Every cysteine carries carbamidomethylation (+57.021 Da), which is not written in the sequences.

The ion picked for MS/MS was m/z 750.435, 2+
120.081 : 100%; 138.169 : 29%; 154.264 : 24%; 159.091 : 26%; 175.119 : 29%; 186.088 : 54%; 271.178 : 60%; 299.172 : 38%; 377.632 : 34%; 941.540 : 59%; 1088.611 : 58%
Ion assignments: 941.540: y8 | 1088.611: y9 | 186.088: b3 | 299.172: b4 | 271.178: a4 | 120.081: imm F
Leading candidate: GGALLFCTVGILLR(+10.01)
How sure: strong
Could also be: n/a
Mods: a heavy SILAC label on R14; Chemical formula: C62[13C]6H116N14[15N]4O17S; Calculated monoisotopic mass: 1498.8569 Da; Bonds covered: 4 of 13

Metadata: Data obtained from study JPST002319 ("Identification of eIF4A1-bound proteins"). The analysed material came from Homo sapiens. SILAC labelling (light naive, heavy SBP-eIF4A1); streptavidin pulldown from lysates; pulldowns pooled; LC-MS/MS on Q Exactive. Experimental condition: strain: HEK293; material: cells; extract: streptavidin pulldown; silac mix: light naive cells vs heavy SBP-tagged eIF4A1-expressing cells. The proteins had been digested by trypsin. The measurements were made on Q Exactive.